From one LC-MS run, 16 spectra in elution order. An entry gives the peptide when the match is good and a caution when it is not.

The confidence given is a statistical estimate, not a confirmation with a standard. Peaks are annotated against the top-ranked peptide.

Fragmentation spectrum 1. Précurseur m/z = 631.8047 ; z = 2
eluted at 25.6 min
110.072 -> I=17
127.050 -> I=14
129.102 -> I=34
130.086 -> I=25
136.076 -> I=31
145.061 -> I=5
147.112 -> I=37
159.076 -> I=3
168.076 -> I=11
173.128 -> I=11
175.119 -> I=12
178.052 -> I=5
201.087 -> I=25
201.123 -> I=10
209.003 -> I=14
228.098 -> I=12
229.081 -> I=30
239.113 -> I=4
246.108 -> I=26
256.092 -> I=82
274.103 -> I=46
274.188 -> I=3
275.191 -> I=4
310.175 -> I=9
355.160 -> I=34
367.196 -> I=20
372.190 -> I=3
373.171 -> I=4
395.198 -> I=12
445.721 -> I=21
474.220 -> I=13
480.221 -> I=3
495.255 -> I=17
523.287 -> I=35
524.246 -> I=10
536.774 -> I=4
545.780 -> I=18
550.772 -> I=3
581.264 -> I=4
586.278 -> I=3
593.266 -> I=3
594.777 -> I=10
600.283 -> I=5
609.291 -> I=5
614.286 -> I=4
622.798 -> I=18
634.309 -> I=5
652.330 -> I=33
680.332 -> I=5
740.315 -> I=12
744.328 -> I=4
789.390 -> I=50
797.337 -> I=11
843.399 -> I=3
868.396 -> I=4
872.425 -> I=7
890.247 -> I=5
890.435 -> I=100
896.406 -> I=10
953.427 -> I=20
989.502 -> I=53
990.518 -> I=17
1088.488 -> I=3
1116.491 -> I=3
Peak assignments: 110.072 -> immonium H; 129.102 -> y1-H2O; 130.086 -> y1-NH3; 136.076 -> immonium Y; 145.061 -> a1; 147.112 -> y1; 173.128 -> int(TV-CO); 201.123 -> int(TV); 239.113 -> int(TH); 246.108 -> a2; 256.092 -> b2-H2O; 274.103 -> b2; 310.175 -> y2; 355.160 -> b3-H2O; 367.196 -> y3; 373.171 -> b3; 395.198 -> y7++; 445.721 -> y8++; 474.220 -> b4; 495.255 -> y9++; 523.287 -> y5; 536.774 -> y10-H2O++; 545.780 -> y10++; 593.266 -> b5-H2O; 622.798 -> parent-H2O++; 652.330 -> y6; 740.315 -> b6; 789.390 -> y7; 797.337 -> b7; 872.425 -> y8-H2O; 890.435 -> y8; 896.406 -> b8; 953.427 -> b9; 989.502 -> y9; 1116.491 -> b10
Match: [Carbamidomethyl]-DTVTHEGVGYK [60%]; or D[Carbamidomethyl]TVTHEGVGYK [30%]
Positional isomers that this scan does not fully resolve.
From protein: Monooxygenase (RAM_07135, A0A9R0NSQ1)
Neutral mass: 1261.595 Da

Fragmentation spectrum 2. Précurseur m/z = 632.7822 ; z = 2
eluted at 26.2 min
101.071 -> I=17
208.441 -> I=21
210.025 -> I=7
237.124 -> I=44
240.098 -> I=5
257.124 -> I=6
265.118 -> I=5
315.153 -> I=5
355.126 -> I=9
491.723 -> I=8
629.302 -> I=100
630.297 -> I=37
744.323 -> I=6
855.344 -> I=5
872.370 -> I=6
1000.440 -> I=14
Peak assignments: 101.071 -> immonium Q; 237.124 -> a2; 257.124 -> int(QQ); 265.118 -> b2; 315.153 -> y6++; 491.723 -> y9-H2O++; 629.302 -> y6; 744.323 -> y7; 855.344 -> y8-NH3; 872.370 -> y8; 1000.440 -> y9
Match: TYQQDPGNGRE [90%]
Precursor error: +1.5 ppm
From protein: Delta-aminolevulinic acid dehydratase (RAM_02490, A0A9R0NQW9)
Neutral mass: 1263.550 Da
Peptide ends: one end was not made by the enzyme
Stretches of unproven order: T1-Y2, P6-E11

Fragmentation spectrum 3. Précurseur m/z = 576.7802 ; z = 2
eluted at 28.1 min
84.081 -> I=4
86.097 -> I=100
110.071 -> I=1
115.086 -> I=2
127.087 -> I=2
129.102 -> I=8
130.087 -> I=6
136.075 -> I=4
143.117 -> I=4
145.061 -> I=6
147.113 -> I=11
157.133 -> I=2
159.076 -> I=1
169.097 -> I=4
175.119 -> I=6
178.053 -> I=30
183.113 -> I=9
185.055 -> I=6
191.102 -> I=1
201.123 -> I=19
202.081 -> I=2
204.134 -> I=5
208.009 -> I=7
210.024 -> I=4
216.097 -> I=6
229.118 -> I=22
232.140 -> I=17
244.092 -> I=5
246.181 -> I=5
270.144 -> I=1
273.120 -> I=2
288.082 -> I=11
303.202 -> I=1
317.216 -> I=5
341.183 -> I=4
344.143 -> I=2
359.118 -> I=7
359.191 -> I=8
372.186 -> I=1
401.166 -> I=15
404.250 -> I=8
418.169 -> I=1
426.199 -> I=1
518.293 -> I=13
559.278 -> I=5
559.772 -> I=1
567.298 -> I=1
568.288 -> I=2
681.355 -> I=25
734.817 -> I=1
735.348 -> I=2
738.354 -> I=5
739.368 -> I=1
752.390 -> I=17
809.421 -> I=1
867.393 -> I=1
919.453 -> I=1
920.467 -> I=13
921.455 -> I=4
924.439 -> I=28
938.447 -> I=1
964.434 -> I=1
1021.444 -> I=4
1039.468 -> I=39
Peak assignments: 84.081 -> immonium K-NH3; 86.097 -> immonium L/I; 129.102 -> y1-H2O; 130.087 -> y1-NH3; 136.075 -> immonium Y; 147.113 -> y1; 159.076 -> int(SA); 201.123 -> a2; 202.081 -> int(NS); 216.097 -> int(D[Carbamidomethyl]A-CO); 229.118 -> b2; 244.092 -> int(D[Carbamidomethyl]A); 246.181 -> y2; 273.120 -> int(NSA); 288.082 -> int(DD[Carbamidomethyl]); 317.216 -> y3; 341.183 -> y6++; 359.118 -> int(DD[Carbamidomethyl]A); 372.186 -> int(NSAV); 401.166 -> b3; 404.250 -> y4; 518.293 -> y5; 681.355 -> y6; 752.390 -> y7; 924.439 -> y8; 1039.468 -> y9
Match: IDD[Carbamidomethyl]AYNSAVK [75%]; or something else [25%]
Neutral mass: 1151.546 Da

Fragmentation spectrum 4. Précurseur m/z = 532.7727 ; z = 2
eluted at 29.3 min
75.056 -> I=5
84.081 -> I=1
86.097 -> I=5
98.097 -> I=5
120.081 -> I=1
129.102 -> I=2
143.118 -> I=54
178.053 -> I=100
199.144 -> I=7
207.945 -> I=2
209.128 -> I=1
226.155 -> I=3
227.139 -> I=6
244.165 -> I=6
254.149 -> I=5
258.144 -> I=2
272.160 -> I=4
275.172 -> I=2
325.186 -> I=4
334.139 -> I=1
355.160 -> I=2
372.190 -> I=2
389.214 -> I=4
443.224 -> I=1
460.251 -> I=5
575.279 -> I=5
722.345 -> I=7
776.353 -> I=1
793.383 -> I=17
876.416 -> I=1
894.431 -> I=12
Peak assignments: 84.081 -> immonium K-NH3; 86.097 -> immonium L/I; 120.081 -> immonium F; 129.102 -> y1-H2O; 143.118 -> a1; 244.165 -> a2; 254.149 -> b2-H2O; 258.144 -> y2-NH3; 272.160 -> b2; 275.172 -> y2; 325.186 -> b3-H2O; 334.139 -> int(AFD); 372.190 -> y3-NH3; 389.214 -> y3; 443.224 -> y4-NH3; 460.251 -> y4; 575.279 -> y5; 722.345 -> y6; 776.353 -> y7-NH3; 793.383 -> y7; 876.416 -> y8-H2O; 894.431 -> y8
Match: [Carbamidomethyl]-ITAFDANQK [85%]; or something else [15%]
Precursor error: +1.0 ppm
From protein: Dipeptide/oligopeptide ABC transporter periplasmic protein (RAM_41245, A0A9R0P5V1)
Neutral mass: 1063.531 Da
Stretches of unproven order: Q8-K9

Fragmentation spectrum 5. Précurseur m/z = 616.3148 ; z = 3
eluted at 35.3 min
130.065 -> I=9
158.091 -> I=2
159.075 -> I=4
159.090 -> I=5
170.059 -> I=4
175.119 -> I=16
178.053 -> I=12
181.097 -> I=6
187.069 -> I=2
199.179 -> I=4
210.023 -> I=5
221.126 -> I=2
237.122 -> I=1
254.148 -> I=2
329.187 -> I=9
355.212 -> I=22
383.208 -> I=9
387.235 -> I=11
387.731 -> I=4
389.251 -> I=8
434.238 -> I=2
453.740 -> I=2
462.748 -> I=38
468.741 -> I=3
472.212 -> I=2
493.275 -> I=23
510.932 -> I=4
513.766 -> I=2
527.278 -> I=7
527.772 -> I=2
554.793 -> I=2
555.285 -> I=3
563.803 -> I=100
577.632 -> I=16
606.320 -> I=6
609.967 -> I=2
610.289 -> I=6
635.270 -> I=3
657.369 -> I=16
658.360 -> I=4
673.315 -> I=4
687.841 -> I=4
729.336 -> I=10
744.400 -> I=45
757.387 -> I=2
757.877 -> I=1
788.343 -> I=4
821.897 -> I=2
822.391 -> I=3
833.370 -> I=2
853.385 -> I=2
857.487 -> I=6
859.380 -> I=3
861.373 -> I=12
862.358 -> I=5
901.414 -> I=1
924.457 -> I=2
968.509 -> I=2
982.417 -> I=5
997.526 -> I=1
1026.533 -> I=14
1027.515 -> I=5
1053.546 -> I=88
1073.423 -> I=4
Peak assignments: 158.091 -> y1-NH3; 159.075 -> a2; 175.119 -> y1; 187.069 -> b2; 387.235 -> y6++; 389.251 -> y3; 472.212 -> b4; 493.275 -> y8++; 577.632 -> y14+++; 606.320 -> y10++; 609.967 -> parent-H2O+++; 635.270 -> b5; 729.336 -> b12++; 757.387 -> y12-NH3++; 861.373 -> b7; 968.509 -> y8-NH3
Match: DAERYPEPDRLDITR selected as M+1 [90%]
From protein: Cytochrome P450 (RAM_11270, A0A9R0NU84)
Neutral mass: 1845.923 Da (M+1 peak)
Stretches of unproven order: E3-R4, P6-E7, P8-D9, R10-D12, I13-T14

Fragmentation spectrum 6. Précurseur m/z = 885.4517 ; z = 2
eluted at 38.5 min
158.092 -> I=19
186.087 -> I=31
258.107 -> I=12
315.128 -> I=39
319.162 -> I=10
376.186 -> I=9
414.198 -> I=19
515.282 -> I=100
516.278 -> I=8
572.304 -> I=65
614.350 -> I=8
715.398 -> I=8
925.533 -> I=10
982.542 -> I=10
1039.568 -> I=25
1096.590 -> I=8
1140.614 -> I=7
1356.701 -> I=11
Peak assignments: 158.092 -> a2; 186.087 -> b2; 315.128 -> b3; 319.162 -> y3; 414.198 -> b4; 515.282 -> y5; 614.350 -> y6; 715.398 -> y7; 925.533 -> y9; 1039.568 -> y11; 1140.614 -> y12; 1356.701 -> y14
Match: [Carbamidomethyl]-GAEVTDTGGPITVPVGDK [75%]; or something else [25%]
Neutral mass: 1768.889 Da

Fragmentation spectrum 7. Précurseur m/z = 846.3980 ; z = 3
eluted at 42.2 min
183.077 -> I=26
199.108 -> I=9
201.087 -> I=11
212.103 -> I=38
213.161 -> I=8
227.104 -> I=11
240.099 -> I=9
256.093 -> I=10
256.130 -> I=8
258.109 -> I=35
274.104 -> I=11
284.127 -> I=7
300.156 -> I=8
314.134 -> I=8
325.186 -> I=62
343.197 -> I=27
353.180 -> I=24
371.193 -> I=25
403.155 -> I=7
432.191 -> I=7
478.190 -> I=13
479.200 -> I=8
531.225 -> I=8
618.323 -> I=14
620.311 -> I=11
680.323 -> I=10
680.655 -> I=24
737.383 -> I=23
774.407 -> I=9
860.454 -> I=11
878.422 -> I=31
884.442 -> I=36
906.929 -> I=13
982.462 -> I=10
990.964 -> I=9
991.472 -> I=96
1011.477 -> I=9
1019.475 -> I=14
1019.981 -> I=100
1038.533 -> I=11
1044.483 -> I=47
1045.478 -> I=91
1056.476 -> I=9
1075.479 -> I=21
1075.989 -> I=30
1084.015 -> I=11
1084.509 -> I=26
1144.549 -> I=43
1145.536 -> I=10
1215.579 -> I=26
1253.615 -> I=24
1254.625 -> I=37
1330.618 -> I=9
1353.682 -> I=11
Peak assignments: 183.077 -> b2-H2O; 201.087 -> b2; 240.099 -> b3-H2O; 258.109 -> b3; 343.197 -> a4; 353.180 -> b4-H2O; 371.193 -> b4; 618.323 -> y5; 1019.475 -> y17++; 1038.533 -> y8; 1075.479 -> y18-NH3++; 1075.989 -> y18-NH3++ isotope; 1084.015 -> y18++; 1084.509 -> y18++ isotope; 1145.536 -> b20++; 1253.615 -> y10; 1254.625 -> y10 isotope
Match: EAGLEPESAED[Carbamidomethyl]VSQYTRPSWTK [10%]; or EAGLEPE[Carbamidomethyl]SAEDVSQYTRPSWTK [10%]; or EAGLEPESAE[Carbamidomethyl]DVSQYTRPSWTK [10%]; or something else [70%]
Positional isomers that this scan does not fully resolve.
Neutral mass: 2536.172 Da

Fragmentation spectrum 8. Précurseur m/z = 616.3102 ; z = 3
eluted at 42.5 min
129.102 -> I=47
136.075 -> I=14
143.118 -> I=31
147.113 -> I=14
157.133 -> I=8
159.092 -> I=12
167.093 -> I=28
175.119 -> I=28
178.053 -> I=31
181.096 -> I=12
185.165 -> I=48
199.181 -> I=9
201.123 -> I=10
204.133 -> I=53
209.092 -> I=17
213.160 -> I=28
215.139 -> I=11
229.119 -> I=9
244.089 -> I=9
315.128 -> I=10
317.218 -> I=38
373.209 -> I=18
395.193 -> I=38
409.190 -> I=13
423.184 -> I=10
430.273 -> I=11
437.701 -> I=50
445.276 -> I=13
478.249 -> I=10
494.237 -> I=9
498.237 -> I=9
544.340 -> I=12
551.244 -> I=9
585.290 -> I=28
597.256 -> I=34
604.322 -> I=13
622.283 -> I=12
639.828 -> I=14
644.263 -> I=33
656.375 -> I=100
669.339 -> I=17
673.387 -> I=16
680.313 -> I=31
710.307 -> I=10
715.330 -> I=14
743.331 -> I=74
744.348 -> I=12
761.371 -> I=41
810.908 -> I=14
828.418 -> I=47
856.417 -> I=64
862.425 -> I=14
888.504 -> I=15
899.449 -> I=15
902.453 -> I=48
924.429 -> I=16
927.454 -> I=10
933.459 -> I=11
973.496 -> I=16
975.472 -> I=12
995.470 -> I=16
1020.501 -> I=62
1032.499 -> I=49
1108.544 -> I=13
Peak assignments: 129.102 -> y1-H2O; 147.113 -> y1; 204.133 -> y2; 209.092 -> b2-H2O; 315.128 -> int(DQA); 317.218 -> y3; 423.184 -> b4-H2O; 445.276 -> y4; 498.237 -> y10++; 544.340 -> y5; 551.244 -> b5-H2O; 604.322 -> y12++; 622.283 -> b6-H2O; 639.828 -> y13++; 673.387 -> y6; 761.371 -> y15++; 810.908 -> y16++; 924.429 -> y9; 995.470 -> y10; 1020.501 -> b11-NH3; 1108.544 -> y11
Match: EPVDQAVLAGGDEVQIGK with a sodium ion in place of a proton (+21.982 Da); the site is not settled [90%]
From protein: FHA domain-containing protein (RAM_25405, A0A9R0UA78)
Neutral mass: 1845.909 Da

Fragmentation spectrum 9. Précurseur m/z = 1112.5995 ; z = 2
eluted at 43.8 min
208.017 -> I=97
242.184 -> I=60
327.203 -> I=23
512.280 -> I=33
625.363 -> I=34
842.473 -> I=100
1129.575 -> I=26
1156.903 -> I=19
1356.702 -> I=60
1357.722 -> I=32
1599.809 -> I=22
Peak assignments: 242.184 -> a2; 327.203 -> b3; 512.280 -> b5; 625.363 -> b6; 842.473 -> y8; 1129.575 -> y11; 1356.702 -> y14; 1599.809 -> y17
Match: [Carbamidomethyl]-LVGANLGSVGAVDATPAANTQIK [40%]; or something else [60%]
Neutral mass: 2223.184 Da

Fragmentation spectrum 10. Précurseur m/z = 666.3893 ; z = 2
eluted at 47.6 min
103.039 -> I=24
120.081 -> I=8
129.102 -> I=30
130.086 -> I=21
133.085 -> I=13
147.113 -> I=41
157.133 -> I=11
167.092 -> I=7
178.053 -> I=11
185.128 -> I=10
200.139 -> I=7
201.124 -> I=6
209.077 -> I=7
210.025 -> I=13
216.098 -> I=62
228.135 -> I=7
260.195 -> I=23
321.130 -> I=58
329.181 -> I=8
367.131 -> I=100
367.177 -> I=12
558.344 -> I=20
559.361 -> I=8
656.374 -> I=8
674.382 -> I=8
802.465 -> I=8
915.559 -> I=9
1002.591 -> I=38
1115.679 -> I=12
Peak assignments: 129.102 -> y1-H2O; 130.086 -> y1-NH3; 147.113 -> y1; 200.139 -> int(NL-CO); 201.124 -> int(LS); 216.098 -> b2; 228.135 -> int(NL); 260.195 -> y2; 329.181 -> b3; 558.344 -> y9++; 559.361 -> y4; 656.374 -> y5-H2O; 674.382 -> y5; 915.559 -> y7; 1002.591 -> y8; 1115.679 -> y9
Match: TNLSLKDWLIK selected as M+1 [99%]
From protein: FO synthase (fbiC, A0A9R0P3F5)
Neutral mass: 1330.764 Da (M+1 peak)
Stretches of unproven order: T1-N2, L5-K6, W8-L9

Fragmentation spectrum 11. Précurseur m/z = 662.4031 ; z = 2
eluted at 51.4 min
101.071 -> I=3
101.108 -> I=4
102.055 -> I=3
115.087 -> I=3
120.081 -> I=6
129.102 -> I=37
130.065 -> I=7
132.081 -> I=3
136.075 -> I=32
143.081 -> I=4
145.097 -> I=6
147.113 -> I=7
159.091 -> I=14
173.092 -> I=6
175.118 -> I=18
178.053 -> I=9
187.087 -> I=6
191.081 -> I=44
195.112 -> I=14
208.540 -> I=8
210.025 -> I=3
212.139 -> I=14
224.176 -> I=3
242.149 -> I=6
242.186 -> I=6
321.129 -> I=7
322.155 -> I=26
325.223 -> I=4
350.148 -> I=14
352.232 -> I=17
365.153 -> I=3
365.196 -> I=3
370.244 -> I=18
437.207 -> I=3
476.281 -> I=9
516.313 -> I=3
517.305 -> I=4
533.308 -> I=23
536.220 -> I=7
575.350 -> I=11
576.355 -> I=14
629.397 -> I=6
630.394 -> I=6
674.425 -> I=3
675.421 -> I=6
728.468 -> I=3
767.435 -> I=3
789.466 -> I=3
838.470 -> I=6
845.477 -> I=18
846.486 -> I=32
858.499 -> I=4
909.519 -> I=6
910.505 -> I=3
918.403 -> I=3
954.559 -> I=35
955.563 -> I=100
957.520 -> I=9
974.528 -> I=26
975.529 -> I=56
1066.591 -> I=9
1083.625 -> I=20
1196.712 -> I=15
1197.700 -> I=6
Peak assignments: 101.071 -> immonium Q; 101.108 -> a1; 102.055 -> immonium E; 175.118 -> y1; 224.176 -> b2-H2O; 242.186 -> b2; 352.232 -> b3-H2O; 370.244 -> b3; 516.313 -> y4; 575.350 -> b10++; 629.397 -> y5; 728.468 -> y6; 954.559 -> y8
Match: KLQPEVLLVER [99%]
Precursor error: -0.4 ppm
From protein: Catalase-peroxidase (katG, A0A9R0NXZ1)
Neutral mass: 1322.792 Da
Peptide ends: one end was not made by the enzyme
Stretches of unproven order: K1-L2, P4-E5, L8-E10

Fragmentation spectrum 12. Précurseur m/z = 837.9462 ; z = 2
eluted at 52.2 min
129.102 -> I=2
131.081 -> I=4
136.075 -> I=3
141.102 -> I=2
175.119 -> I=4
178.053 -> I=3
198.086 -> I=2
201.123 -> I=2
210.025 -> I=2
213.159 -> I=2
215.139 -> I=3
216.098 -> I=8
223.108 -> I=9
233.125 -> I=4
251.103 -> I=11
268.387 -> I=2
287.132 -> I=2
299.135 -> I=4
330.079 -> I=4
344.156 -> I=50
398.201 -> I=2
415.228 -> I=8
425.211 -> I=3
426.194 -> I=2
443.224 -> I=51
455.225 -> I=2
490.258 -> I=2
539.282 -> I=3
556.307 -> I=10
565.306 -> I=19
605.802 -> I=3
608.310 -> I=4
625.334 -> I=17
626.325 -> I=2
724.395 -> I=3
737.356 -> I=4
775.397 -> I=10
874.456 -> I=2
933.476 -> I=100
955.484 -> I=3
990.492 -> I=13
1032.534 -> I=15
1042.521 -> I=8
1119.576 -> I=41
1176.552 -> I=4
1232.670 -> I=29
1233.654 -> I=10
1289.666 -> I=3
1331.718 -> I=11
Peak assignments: 131.081 -> a1; 136.075 -> immonium Y; 175.119 -> y1; 198.086 -> b2-H2O; 201.123 -> int(LS); 213.159 -> int(VL); 216.098 -> b2; 344.156 -> b3; 415.228 -> a4; 425.211 -> b4-H2O; 426.194 -> b4-NH3; 443.224 -> b4; 539.282 -> b5-NH3; 556.307 -> b5; 565.306 -> y5; 625.334 -> b6-H2O; 724.395 -> b7-H2O; 737.356 -> y7; 933.476 -> y9; 1119.576 -> y11; 1232.670 -> y12; 1331.718 -> y13
Match: [Carbamidomethyl]-TGQVLSVPVGDGYLGR [70%]; or something else [30%]
Neutral mass: 1673.878 Da

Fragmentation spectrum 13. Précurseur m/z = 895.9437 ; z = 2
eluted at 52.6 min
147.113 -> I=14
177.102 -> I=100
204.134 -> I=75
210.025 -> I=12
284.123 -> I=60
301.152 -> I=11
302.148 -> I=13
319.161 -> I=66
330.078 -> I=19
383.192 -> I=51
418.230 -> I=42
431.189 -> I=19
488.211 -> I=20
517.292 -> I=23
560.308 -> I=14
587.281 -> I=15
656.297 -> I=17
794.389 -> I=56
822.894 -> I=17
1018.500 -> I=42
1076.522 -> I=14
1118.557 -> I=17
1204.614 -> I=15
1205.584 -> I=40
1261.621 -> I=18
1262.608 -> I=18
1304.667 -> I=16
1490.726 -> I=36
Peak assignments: 147.113 -> y1; 177.102 -> a1; 204.134 -> y2; 284.123 -> int(PGE); 301.152 -> y3-H2O; 302.148 -> b2; 319.161 -> y3; 383.192 -> int(PGEV); 418.230 -> y4; 488.211 -> b4; 517.292 -> y5; 587.281 -> b5; 656.297 -> b6-H2O; 1018.500 -> y10; 1204.614 -> y12
Match: [Carbamidomethyl]-FPGEVSVSDEGIVVDGK [65%]; or FPGE[Carbamidomethyl]VSVSDEGIVVDGK [5%]; or something else [30%]
Positional isomers that this scan does not fully resolve.
Neutral mass: 1789.873 Da

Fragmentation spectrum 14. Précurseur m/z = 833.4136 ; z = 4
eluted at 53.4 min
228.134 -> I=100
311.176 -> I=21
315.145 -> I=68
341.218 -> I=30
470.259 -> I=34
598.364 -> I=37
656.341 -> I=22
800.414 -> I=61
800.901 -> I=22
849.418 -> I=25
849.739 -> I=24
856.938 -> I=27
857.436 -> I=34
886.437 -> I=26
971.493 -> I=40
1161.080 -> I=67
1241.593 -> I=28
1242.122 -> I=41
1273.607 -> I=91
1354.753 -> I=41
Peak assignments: 228.134 -> b2; 315.145 -> int(WQ); 341.218 -> b3; 470.259 -> b4; 656.341 -> b5; 800.414 -> y13++; 849.418 -> y21+++; 856.938 -> y14++; 857.436 -> y14++ isotope; 1273.607 -> y21++
Match: NILEWQPEESYDLISAQYM[Oxidation]HLPPDLRR selected as M+1 [85%]; or something else [15%]
From protein: Methyltransferase domain-containing protein (RAM_06735, A0A9R0U6Q4)
Neutral mass: 3329.625 Da (M+1 peak)
Stretches of unproven order: N1-I2, P7-L13, S15-R27

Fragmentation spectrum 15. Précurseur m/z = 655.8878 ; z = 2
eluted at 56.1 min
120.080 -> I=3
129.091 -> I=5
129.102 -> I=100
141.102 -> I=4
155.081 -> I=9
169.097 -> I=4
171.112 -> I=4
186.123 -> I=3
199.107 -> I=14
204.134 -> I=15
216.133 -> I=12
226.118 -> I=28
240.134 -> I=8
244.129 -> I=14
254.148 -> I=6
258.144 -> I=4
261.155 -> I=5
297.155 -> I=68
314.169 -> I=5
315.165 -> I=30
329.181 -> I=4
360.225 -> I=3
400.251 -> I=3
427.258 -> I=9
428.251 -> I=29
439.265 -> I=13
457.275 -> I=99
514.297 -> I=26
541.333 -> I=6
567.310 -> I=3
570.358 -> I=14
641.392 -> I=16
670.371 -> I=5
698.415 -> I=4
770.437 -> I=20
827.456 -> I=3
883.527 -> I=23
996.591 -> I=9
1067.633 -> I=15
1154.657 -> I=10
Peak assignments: 129.102 -> a1; 155.081 -> int(PG); 186.123 -> y2-H2O; 204.134 -> y2; 216.133 -> a2; 226.118 -> b2-H2O; 244.129 -> b2; 254.148 -> int(PGV); 297.155 -> b3-H2O; 314.169 -> int(LEA); 315.165 -> b3; 360.225 -> y4; 400.251 -> a4; 428.251 -> b4; 457.275 -> y5; 541.333 -> b5; 570.358 -> y6; 641.392 -> y7; 670.371 -> b6; 770.437 -> y8; 883.527 -> y9; 996.591 -> y10; 1067.633 -> y11; 1154.657 -> y12
Match: [Carbamidomethyl]-VSALLEALPGVGK [85%]; or something else [15%]
Precursor error: +0.4 ppm
From protein: Integration host factor (RAM_14000, A0A9R0NVA5)
Neutral mass: 1309.761 Da
Stretches of unproven order: G10-V11, G12-K13

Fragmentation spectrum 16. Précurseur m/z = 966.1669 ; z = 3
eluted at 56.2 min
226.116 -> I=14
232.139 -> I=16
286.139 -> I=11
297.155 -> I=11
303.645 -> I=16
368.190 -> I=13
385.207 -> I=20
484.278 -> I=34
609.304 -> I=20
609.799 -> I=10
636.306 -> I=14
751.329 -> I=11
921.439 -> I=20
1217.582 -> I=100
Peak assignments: 226.116 -> int(APG); 232.139 -> y2; 286.139 -> b3; 297.155 -> int(APGA); 368.190 -> int(PGAAA); 385.207 -> b4; 484.278 -> b5; 609.304 -> y13++; 636.306 -> y6; 751.329 -> y7; 921.439 -> y9; 1217.582 -> y13
Match: ADVVVIGTLAGEDGPVLAPGAAAVDAAFDGR selected as M+2 [90%]
From protein: Probable cytosol aminopeptidase (pepA, A0A9R0U7J2)
Neutral mass: 2895.479 Da (M+2 peak)
Stretches of unproven order: A1-V3, I6-A18, P19-A22, A23-V24, A26-D29, G30-R31

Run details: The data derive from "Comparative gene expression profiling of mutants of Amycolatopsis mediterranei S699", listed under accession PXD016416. Source species: Amycolatopsis mediterranei S699. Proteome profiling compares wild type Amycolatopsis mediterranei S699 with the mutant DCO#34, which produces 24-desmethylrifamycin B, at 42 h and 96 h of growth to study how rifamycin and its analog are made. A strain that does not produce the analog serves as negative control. The sample: material: cells. Proteins were digested with trypsin. What were the spectra measured on? Q Exactive.